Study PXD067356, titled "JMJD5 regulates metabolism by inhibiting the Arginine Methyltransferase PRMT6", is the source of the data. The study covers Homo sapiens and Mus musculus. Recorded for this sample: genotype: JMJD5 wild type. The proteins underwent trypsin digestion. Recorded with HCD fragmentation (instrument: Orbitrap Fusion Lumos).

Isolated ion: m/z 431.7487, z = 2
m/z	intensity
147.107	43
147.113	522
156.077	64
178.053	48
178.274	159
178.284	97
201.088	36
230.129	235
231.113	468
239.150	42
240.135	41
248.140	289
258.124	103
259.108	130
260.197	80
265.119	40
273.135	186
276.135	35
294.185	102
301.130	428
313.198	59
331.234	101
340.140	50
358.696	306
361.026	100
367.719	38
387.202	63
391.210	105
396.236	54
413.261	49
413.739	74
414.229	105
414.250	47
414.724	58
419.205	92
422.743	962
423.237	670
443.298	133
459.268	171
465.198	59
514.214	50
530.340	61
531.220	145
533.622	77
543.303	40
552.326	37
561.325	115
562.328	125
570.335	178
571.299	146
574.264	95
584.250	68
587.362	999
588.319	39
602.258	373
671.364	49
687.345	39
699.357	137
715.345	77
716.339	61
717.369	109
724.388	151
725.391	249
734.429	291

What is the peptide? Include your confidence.
QFGVRQK (prob. 90%)

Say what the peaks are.
y1+ 147.113
a2+ 248.140
b2-H2O+ 258.124
b2-NH3+ 259.108
b2+ 276.135
y5++ 294.185
int. GVR 313.198
b6++ 358.696
y6++ 367.719
y3-H2O+ 413.261
y3-NH3+ 414.250
prec-H2O++ 422.743
prec-NH3++ 423.237
y4+ 530.340
y5-NH3+ 570.335
b5-NH3+ 571.299
y5+ 587.362
b5+ 588.319
b6-NH3+ 699.357
y6+ 734.429
Further peaks fit a co-eluting peptide: HYTEAIK (2+, m/z 431.23): y2+ 260.197, b2+ 301.130, y3+ 331.234, b4+ 531.220, y5+ 561.325, b5+ 602.258, b6+ 715.345, y6+ 724.388